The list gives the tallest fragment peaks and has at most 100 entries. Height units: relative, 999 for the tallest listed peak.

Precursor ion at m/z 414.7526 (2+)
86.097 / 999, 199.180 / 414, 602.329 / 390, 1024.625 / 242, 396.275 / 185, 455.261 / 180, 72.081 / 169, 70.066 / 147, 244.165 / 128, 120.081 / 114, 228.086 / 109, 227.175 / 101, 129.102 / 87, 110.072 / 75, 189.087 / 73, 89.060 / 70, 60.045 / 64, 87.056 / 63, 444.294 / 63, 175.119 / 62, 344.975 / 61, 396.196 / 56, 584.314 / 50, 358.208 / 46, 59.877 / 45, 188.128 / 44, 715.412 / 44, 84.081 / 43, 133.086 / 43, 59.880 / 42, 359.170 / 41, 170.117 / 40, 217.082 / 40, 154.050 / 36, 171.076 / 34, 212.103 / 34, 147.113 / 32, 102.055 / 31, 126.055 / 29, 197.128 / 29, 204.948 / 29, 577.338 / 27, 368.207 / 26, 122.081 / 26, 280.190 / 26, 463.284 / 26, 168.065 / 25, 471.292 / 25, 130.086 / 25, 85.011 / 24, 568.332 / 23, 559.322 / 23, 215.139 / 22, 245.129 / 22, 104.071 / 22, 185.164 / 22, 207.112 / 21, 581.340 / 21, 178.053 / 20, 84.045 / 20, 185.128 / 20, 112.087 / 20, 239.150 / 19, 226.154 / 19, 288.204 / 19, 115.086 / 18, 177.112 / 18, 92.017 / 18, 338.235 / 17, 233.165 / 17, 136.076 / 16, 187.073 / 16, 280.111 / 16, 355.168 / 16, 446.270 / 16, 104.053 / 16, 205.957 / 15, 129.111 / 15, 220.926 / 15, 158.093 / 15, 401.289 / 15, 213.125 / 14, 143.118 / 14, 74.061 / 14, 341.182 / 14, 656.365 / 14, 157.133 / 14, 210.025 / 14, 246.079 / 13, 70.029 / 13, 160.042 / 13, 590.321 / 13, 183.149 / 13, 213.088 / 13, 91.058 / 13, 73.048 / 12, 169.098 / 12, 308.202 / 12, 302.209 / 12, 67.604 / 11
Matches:
1. LIFPNPK (0.99)
Calculated monoisotopic mass: 827.4905 Da | Error: +0.1 ppm | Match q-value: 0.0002
Ion assignments:
ion	m/z
imm P	70.066
imm K-NH3	84.081
imm L/I	86.097
imm N	87.056
imm F	120.081
y1-H2O	129.102
y1-NH3	130.086
y1	147.113
a2	199.180
int PN	212.103
y2-H2O	226.154
b2	227.175
y2	244.165
int FP	245.129
y3-NH3	341.182
y3	358.208
int FPN	359.170
y4	455.261
b4	471.292
y5	602.329
y6	715.412

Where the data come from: Peptides were generated by digestion with trypsin. The experiment used Q Exactive Plus as its mass spectrometer.